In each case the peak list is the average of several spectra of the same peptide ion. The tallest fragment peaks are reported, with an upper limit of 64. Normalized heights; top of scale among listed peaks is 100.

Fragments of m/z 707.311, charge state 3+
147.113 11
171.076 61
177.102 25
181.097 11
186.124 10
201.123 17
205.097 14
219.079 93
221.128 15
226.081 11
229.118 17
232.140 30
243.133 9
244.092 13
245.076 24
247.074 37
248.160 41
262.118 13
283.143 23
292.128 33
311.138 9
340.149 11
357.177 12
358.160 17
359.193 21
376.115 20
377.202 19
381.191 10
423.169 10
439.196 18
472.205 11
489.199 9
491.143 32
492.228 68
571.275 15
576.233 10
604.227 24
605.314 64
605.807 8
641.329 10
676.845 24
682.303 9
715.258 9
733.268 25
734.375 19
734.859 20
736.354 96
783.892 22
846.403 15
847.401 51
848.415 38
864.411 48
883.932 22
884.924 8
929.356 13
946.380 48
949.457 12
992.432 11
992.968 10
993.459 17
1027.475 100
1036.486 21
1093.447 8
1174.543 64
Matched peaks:
147.113 → y1 +K
248.160 → y2 +T
377.202 → y3 +E
492.228 → y4 +D
605.314 → y5 +I
736.354 → y6 +M
864.411 → y7 +Q
1027.475 → y8 +Y
1174.543 → y9 +F
247.074 → b2 +DM
376.115 → b3 +E
491.143 → b4 +D
604.227 → b5 +L
733.268 → b6 +E
946.380 → b8 +NV
1093.447 → b9 +F
359.193 → y3-H2O
846.403 → y7-H2O
715.258 → b6-H2O
929.356 → b8-NH3
219.079 → a2
576.233 → a5
201.123 → int. DL-CO
226.081 → int. EN-H2O
229.118 → int. DL
243.133 → int. LE
244.092 → int. EN
245.076 → int. ED
283.143 → int. FY-CO
292.128 → int. YQ
311.138 → int. FY
340.149 → int. EDL-H2O
357.177 → int. LEN
358.160 → int. EDL
423.169 → int. YQM
439.196 → int. FYQ
472.205 → int. DLEN
489.199 → int. MEDL
Possible peptides:
1. DMEDLENVFYQMIDETK | 99%
Theoretical neutral mass: 2118.9126 Da
Taxon: Mus musculus
Order not shown by the fragments: D1-M2, N7-V8

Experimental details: Derived from Mus musculus. Tandem mass spectra were obtained by HCD.